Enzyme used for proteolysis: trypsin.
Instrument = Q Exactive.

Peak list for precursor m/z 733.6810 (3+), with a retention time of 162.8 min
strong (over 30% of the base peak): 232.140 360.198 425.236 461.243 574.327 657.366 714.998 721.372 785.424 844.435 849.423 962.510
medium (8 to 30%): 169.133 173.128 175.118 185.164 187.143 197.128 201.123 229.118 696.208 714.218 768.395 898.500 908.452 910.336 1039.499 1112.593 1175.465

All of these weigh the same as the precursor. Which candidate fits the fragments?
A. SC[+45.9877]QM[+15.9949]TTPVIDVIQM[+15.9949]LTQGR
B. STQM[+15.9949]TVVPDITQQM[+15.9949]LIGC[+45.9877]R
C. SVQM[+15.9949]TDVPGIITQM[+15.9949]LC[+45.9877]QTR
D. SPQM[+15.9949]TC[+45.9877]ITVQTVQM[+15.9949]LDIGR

It is A, SC[+45.9877]QM[+15.9949]TTPVIDVIQM[+15.9949]LTQGR. Matched b and y ion counts: 10 for A, 1 for B, 1 for C and 2 for D.

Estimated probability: 0.99
Explained peaks: 169.133 int(PV-CO), 175.118 y1, 197.128 int(PV), 201.123 int(ID-CO), 229.118 int(ID), 232.140 y2, 360.198 y3, 425.236 int(PVID), 461.243 y4, 574.327 y5, 657.366 y6-CH4SO, 696.208 b6-H2O, 714.218 b6, 721.372 y6, 785.424 y14-NH3++, 849.423 y7, 898.500 y8-CH4SO, 910.336 b8, 962.510 y8, 1112.593 y10-CH4SO